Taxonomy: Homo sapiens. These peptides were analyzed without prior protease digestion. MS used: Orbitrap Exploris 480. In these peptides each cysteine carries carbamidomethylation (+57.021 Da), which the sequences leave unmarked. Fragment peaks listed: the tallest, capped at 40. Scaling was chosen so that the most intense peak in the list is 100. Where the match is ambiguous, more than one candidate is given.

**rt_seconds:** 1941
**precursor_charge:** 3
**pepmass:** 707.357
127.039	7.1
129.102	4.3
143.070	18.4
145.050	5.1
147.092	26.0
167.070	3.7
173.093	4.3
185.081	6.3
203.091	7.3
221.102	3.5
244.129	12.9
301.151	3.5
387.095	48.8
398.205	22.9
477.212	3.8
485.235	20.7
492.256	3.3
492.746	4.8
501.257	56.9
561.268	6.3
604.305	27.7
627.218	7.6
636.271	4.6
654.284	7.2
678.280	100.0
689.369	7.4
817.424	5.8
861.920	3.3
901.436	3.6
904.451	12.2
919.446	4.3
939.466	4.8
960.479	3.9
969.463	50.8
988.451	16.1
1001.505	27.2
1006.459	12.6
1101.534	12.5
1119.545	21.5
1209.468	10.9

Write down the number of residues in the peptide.
A total of 20 residues.

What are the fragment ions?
{"y2+ +PQ": 244.129, "y3+ +G": 301.151, "y4+ +P": 398.205, "y5+ +Y": 561.268, "y6+ +K": 689.369, "y7+ +Q": 817.424, "y8+ +S": 904.451, "y9+ +P": 1001.505, "y9++": 501.257, "y18++": 960.479, "b6+": 654.284, "b10+": 1006.459, "b11+ +L": 1119.545, "b16++": 861.920, "y9-H2O++": 492.256, "y9-NH3++": 492.746, "b6-H2O+": 636.271, "b10-H2O+": 988.451, "b11-H2O+": 1101.534, "a2+": 173.093}

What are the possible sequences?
{"EATNTHPPASLPSQKYPGPQ": "99%"}